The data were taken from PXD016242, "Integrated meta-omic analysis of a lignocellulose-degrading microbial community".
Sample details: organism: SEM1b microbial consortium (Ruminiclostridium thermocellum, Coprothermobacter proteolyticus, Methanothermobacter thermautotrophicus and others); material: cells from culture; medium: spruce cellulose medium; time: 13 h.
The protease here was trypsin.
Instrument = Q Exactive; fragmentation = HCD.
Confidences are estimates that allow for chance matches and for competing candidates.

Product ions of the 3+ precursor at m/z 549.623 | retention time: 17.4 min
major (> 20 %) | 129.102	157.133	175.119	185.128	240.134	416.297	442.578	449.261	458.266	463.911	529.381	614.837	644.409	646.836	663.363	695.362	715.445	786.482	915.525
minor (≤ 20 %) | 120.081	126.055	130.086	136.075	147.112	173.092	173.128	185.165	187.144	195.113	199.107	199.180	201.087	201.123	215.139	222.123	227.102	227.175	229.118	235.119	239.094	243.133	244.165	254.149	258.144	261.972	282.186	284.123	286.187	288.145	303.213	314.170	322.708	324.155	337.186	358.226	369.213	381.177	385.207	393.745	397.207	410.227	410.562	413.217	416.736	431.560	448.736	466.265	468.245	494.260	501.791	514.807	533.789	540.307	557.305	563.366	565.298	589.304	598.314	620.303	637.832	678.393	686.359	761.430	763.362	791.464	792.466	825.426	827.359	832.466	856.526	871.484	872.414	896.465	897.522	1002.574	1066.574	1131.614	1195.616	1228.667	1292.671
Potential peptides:
1) EKPPEGLAM(ox)DFIKR (prob. 0.99)
Mods: oxidation on M9
Theoretical neutral mass: 1645.8498 Da
Matched intensity: 41%
Protein: F420-non-reducing hydrogenase subunit G (mvhG, Q50782)
Position in protein: 187-200
Species: Methanothermobacter thermautotrophicus
Precursor neutral mass: 1645.847 Da
Residues whose order the peaks leave open: E1-K2, G6-L7
Marked peaks:
120.081: imm. F
175.119: y1
240.134: b2-H2O
258.144: b2
282.186: y4++
284.123: int PEG
286.187: y2-NH3
303.213: y2
324.155: int PPE
337.186: b3-H2O
381.177: int PPEG
397.207: int PEGL
413.217: y6++
416.297: y3
416.736: y7-CH4SO++
431.560: y11+++
448.736: y7++
463.911: y12+++
468.245: int PEGLA
494.260: int PPEGL
501.791: y9-CH4SO++
533.789: y9++
563.366: y4
565.298: int PPEGLA
589.304: y10-H2O++
598.314: y10++
614.837: y11-CH4SO++
620.303: b6-H2O
637.832: y11-H2O++
646.836: y11++
663.363: y12-CH4SO++
678.393: y5
686.359: y12-H2O++
695.362: y12++
761.430: y6-CH4SO
825.426: y6
832.466: y7-CH4SO
896.465: y7
1002.574: y9-CH4SO
1066.574: y9
1131.614: y10-CH4SO
1195.616: y10
1228.667: y11-CH4SO
1292.671: y11
Another precursor seems to contribute: AIEAADILKR, charge 2, m/z 550.33; its peaks: b2 185.128, b3 314.170, b4 385.207, y4 529.381, y5 644.409, y6 715.445, y7 786.482, y8 915.525